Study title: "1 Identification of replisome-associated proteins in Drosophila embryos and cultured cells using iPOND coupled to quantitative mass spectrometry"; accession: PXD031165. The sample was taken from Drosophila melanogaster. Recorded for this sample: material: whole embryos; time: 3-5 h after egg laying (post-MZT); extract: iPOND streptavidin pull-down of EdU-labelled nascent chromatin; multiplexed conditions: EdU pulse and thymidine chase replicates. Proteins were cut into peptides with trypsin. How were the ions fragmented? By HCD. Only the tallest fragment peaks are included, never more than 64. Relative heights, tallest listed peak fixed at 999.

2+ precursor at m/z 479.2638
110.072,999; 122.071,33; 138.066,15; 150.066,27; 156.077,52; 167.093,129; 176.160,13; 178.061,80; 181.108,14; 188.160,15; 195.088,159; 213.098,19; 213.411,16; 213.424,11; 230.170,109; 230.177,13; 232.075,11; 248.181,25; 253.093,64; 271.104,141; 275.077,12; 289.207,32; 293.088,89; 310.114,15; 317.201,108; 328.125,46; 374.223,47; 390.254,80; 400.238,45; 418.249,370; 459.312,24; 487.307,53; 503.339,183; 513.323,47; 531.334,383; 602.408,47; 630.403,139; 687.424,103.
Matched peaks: y2 at 271.10 | y3 at 328.13 | b1 at 317.20 | b2 at 418.25 | b3 at 531.33 | b4 at 630.40 | b5 at 687.42 | y2-H2O at 253.09 | y3-H2O at 310.11 | b2-H2O at 400.24 | b3-H2O at 513.32 | a1 at 289.21 | a2 at 390.25 | a3 at 503.34 | a4 at 602.41 | internal-GH-CO at 167.09 | internal-GH at 195.09 | immonium H at 110.07 | whole tag at 230.17
Sequences that fit:
* [+229.1629]-STLVGHD	0.95
PTMs: a TMT 6/10/11-plex tag on the N-terminus; Molecular formula: C38[13C]4H69N10[15N]O14; Monoisotopic mass: 956.5130 Da; Error: +0.0 ppm; Share of listed intensity explained: 85%; Cleavages seen: 5 of 6; Source protein: Streptavidin (P22629); Species: Streptomyces avidinii; Peptide ends: one end was not made by the enzyme; Residues whose order the peaks leave open: H6-D7